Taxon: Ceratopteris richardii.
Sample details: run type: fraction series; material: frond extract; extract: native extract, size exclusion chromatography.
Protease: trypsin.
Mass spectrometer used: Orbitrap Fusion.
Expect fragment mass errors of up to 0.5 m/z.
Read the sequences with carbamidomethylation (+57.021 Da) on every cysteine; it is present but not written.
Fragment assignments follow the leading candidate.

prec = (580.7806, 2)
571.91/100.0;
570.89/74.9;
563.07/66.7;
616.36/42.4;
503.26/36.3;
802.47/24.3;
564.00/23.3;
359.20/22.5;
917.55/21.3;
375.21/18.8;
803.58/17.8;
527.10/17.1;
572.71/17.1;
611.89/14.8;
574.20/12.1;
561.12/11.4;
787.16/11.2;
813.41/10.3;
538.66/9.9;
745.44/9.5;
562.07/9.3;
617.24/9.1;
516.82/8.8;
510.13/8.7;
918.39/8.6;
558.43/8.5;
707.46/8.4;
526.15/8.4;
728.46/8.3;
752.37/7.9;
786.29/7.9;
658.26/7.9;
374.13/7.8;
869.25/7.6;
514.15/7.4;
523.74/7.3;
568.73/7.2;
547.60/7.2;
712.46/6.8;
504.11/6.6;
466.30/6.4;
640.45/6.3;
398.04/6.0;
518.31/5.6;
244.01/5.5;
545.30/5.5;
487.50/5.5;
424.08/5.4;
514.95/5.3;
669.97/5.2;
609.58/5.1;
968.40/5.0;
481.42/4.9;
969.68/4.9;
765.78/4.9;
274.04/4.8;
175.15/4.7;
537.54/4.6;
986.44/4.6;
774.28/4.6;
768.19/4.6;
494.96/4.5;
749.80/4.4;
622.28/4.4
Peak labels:
  175.15 y1
  375.21 y3
  503.26 y4
  616.36 y5
  745.44 y6
  802.47 y7
  917.55 y8
  494.96 y9^2
  244.01 b3
  359.20 b4
  545.30 b6
  658.26 b7
  786.29 b8
  986.44 b10
  728.46 y6-NH3
  527.10 b6-H2O
  968.40 b10-H2O
  571.91 parent-H2O^2
  504.11 y4 iso1
  617.24 y5 iso1
  918.39 y8 iso1
Likeliest peptide: N(+0.98)GADGELQTVR
Confidence: 0.98
Explained intensity: 44% | Bonds covered: 8 of 10 | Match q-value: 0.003 | From protein: Uncharacterized protein (KP509_16G049100, A0A8T2SYN6) | Neutral mass: 1159.547 Da